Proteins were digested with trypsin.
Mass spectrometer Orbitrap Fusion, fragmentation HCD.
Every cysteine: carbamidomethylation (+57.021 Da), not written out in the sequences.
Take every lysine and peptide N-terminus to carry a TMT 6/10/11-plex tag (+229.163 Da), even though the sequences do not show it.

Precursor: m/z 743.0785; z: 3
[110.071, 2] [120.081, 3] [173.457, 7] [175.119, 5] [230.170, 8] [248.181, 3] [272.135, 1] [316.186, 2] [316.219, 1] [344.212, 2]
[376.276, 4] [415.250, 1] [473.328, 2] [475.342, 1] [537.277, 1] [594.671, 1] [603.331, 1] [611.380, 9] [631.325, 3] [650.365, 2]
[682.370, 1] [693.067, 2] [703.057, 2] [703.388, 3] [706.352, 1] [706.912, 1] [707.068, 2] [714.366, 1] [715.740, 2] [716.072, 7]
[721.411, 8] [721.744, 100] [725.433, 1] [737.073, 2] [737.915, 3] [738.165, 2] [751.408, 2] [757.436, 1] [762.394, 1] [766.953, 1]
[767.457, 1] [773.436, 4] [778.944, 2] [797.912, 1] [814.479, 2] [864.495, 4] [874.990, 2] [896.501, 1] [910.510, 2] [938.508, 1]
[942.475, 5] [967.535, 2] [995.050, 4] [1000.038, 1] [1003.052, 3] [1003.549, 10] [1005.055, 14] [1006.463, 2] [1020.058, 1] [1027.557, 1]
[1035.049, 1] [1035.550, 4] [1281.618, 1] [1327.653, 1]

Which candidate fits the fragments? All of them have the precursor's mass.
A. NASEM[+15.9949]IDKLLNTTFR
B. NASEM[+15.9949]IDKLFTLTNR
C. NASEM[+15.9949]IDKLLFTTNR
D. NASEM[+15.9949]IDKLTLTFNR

Option D. The number of matched b and y ions is 10 for A, 10 for B, 10 for C and 13 for D.

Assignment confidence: 99%
Peak labels:
imm. F	120.081
y1	175.119
intact tag	230.170
y2-NH3	272.135
a1	316.219
b1	344.212
b2	415.250
y4	537.277
a4	603.331
y8++	611.380
b4	631.325
y5	650.365
b8++	682.370
b5-CH4SO	714.366
precursor-CH4SO+++	721.744
y10++	725.433
precursor-H2O+++	737.073
y6	751.408
y7	864.495
b12++	896.501
b7-CH4SO	942.475
b7	1006.463